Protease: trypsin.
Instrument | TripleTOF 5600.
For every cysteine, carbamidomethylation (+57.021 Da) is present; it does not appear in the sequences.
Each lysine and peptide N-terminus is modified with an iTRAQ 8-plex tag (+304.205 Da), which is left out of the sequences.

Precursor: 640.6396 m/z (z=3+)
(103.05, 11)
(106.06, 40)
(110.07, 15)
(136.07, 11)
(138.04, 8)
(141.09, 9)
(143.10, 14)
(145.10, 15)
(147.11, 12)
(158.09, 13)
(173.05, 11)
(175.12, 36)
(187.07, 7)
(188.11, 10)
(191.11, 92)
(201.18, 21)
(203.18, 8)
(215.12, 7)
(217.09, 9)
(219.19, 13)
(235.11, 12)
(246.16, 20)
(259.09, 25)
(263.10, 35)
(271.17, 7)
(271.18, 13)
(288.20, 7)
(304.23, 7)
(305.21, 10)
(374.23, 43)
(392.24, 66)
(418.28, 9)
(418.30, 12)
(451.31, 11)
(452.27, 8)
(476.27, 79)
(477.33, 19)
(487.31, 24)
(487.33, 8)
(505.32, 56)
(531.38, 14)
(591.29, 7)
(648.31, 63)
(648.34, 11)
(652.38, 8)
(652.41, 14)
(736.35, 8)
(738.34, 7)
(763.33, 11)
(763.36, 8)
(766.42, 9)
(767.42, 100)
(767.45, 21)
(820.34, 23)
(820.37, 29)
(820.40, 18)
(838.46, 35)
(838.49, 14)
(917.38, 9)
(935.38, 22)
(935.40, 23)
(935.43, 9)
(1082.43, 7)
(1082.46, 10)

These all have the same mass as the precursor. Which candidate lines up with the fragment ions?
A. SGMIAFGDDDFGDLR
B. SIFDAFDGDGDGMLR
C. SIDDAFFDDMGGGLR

B = SIFDAFDGDGDGMLR. The number of matched b and y ions is 3 for A, 14 for B and 5 for C.

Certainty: high, 99%
Identified fragments:
175.12	y1
288.20	y2
476.27	y4
591.29	y5
648.31	y6
763.33	y7
820.37	y8
935.38	y9
1082.46	y10
392.24	b1
505.32	b2
652.41	b3
767.42	b4
838.46	b5
158.09	y1-NH3
271.18	y2-NH3
917.38	y9-H2O
487.31	b2-H2O
477.33	a2
173.05	internal DG
187.07	internal DA
235.11	internal FD-CO
263.10	internal FD
305.21	cleaved tag